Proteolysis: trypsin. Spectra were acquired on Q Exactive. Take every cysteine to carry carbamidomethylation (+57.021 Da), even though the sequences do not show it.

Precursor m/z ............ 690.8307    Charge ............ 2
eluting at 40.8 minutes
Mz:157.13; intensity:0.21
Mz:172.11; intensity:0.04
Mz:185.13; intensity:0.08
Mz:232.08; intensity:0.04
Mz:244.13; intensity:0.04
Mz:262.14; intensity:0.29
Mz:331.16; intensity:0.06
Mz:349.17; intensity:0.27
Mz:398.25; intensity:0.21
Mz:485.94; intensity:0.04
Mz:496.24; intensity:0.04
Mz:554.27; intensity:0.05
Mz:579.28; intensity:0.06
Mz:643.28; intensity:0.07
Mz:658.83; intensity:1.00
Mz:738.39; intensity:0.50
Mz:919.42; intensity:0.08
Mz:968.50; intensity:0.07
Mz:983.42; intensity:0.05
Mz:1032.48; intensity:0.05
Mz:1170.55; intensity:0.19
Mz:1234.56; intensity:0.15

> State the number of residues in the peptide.
12 residues in total.

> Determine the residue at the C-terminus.
Lysine, symbol K.

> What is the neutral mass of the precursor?
Multiplying (m/z − 1.00728) by 2 gives a neutral mass of 1379.647 Da.

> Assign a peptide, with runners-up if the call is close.
- ALGRPQDM[Oxidation]FSDK, probability 99%

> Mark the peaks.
{"p-64^2": 658.83, "b7": 738.39, "y2": 262.14, "y3": 349.17, "a2": 157.13, "b4": 398.25, "b11-64": 1170.55, "b11": 1234.56, "y8-64": 919.42, "b2": 185.13, "y5": 643.28, "y5-64": 579.28, "y3-18": 331.16, "y8": 983.42, "y4": 496.24, "y2-18": 244.13}

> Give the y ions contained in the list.
y2, y3, y4, y5 and y8.

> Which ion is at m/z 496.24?
It is y4 at m/z 496.24: the last 4 residues (FSDK), charge 1+.

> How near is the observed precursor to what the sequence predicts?
The theoretical m/z is 690.8325, which gives an error of -2.5 ppm.